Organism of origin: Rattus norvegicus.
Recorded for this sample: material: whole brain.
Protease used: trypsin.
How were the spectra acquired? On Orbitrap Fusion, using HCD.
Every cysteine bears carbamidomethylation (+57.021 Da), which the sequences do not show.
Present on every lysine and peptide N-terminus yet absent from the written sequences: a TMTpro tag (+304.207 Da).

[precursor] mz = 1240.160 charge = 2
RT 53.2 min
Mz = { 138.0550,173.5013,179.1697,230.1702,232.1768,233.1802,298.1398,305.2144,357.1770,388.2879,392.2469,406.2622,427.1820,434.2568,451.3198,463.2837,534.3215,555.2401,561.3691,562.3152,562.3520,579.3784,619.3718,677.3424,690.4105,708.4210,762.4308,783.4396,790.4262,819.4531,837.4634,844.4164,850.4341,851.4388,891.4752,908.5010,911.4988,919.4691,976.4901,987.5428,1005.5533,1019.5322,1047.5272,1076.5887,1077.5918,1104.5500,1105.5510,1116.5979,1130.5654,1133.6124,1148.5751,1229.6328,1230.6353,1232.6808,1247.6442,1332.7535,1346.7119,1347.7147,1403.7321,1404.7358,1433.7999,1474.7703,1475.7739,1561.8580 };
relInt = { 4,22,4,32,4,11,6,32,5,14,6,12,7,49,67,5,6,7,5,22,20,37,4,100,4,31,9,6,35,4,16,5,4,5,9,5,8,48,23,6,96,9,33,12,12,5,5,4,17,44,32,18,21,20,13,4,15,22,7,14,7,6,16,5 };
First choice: EQDLEGATVVGAPAEEQK (high)
PTMs: only the fixed ones | Explained intensity: 83% | Backbone bonds with an ion: 17 of 17 | Protein match: Microtubule-associated protein tau (Mapt, P19332) | Protein positions: 311-328 | Neutral mass: 2478.305 Da | Residues the ladder does not order: none
Ions assigned:
- y1, 451.3198
- y2, 579.3784
- y3, 708.4210
- y4, 837.4634
- y5, 908.5010
- y6, 1005.5533
- y7, 1076.5887
- y8, 1133.6124
- y9, 1232.6808
- b1, 434.2568
- b2, 562.3152
- b3, 677.3424
- b4, 790.4262
- b5, 919.4691
- b6, 976.4901
- b7, 1047.5272
- b8, 1148.5751
- b9, 1247.6442
- b10, 1346.7119
- b11, 1403.7321
- b12, 1474.7703
- y2-H2O, 561.3691
- y2-NH3, 562.3520
- y3-H2O, 690.4105
- y4-H2O, 819.4531
- y5-NH3, 891.4752
- y6-H2O, 987.5428
- b8-H2O, 1130.5654
- b9-H2O, 1229.6328
- a1, 406.2622
- a2, 534.3215
- a4, 762.4308
- a7, 1019.5322
- internal PAE, 298.1398
- internal QDL, 357.1770
- internal PAEE, 427.1820
- internal PAEEQ, 555.2401
- whole tag, 305.2144
- y7 iso1, 1077.5918
- b9-H2O iso1, 1230.6353
- b10 iso1, 1347.7147